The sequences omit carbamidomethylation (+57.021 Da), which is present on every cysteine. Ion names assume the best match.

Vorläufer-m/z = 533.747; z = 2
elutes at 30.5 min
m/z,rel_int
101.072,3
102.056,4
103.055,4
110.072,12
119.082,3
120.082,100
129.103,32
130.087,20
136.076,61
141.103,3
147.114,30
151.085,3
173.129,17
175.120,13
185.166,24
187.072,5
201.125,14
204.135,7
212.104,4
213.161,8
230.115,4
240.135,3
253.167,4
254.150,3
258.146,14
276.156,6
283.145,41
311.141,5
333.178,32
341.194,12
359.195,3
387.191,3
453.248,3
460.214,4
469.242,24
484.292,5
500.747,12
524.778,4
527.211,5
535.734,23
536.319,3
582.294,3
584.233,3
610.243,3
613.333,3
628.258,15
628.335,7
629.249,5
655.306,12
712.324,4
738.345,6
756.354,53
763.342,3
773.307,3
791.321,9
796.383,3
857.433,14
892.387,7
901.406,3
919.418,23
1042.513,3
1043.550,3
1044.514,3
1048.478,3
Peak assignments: none
Top candidate: none found

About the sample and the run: Source species: Candida albicans. Recorded for this sample: material: isolated mitochondria; extract: FASP trypsin digest. The protease here was trypsin. Instrument = LTQ Orbitrap Elite; fragmentation = HCD.